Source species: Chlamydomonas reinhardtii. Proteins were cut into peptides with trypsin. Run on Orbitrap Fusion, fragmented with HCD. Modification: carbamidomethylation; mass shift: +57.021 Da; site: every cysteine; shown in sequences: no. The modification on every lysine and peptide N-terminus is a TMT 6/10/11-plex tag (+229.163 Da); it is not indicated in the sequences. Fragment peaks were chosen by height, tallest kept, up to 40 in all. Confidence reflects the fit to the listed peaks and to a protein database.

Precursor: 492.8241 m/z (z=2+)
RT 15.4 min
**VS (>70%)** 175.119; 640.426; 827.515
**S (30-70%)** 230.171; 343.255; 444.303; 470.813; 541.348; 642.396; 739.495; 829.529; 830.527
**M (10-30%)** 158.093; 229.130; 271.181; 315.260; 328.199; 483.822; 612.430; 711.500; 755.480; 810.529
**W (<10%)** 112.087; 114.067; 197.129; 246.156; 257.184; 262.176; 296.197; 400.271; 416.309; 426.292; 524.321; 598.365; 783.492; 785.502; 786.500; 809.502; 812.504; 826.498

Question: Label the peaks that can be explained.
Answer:
ion	m/z
b4+	640.426
y1+	175.119
b2+	444.303
cleaved tag	230.171
b5+	739.495
y6+	642.396
b1+	343.255
b6+	810.529
y2-NH3+	229.130
a1+	315.260
y1-NH3+	158.093
a4+	612.430
precursor-H2O++	483.822
a5+	711.500
y3-NH3+	328.199
y5-NH3+	524.321
int(PVV)	296.197
y2+	246.156
b2-H2O+	426.292
immonium R-NH3	112.087
int(PV)	197.129
a2+	416.309

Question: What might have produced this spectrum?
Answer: LTPVVAR
Assignment confidence: high

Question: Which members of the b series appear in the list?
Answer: b1, b2, b4, b5 and b6.

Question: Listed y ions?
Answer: y1, y2 and y6.

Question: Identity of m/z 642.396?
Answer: Assignment for m/z 642.396: y6+, i.e. the last 6 residues (TPVVAR), charge 1+.